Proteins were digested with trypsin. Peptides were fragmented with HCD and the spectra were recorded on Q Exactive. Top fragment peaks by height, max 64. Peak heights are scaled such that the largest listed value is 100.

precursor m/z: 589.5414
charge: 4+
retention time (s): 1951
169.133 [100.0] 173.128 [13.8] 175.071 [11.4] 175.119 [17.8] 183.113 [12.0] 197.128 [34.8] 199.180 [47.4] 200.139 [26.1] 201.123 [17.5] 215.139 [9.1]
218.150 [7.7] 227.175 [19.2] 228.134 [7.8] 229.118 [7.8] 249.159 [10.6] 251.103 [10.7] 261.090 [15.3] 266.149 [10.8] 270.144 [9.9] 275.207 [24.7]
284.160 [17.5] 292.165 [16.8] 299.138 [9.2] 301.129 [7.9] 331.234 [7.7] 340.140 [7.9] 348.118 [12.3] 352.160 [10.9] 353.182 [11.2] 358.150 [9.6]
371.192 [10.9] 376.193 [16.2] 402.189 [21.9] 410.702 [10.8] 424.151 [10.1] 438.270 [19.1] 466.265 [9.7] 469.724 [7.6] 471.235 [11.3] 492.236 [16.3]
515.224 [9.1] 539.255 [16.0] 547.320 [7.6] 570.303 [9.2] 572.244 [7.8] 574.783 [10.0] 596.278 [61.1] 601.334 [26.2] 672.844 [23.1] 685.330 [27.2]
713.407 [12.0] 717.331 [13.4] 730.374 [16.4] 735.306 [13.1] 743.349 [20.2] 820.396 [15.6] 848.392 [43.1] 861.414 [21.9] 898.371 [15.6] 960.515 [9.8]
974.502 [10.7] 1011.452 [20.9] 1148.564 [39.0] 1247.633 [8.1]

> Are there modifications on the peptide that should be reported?
Negative.

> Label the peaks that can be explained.
y2 +KK at 275.207; y3 +Y at 438.270; y4 +Y at 601.334; y5 +E at 730.374; y6 +M at 861.414; y7 +L at 974.502; y9 +SS at 1148.564; y9^2 at 574.783; y10 +V at 1247.633; y11^2 +P at 672.844; b4 at 471.235; b5 +V at 570.303; b6 +D at 685.330; b7 +Y at 848.392; b8 +Y at 1011.452; a7 at 820.396; internal-PVS-H2O at 266.149; internal-PVS at 284.160; internal-HVD at 352.160; internal-GYH at 358.150; internal-PVSS at 371.192; internal-MEY at 424.151; internal-YHVD at 515.224

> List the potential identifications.
LGYHVDYYPVSSLMEYYKK
Probability: 0.99

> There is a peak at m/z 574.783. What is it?
m/z 574.783 represents y9^2, namely the last 9 residues (SSLMEYYKK), charge 2+.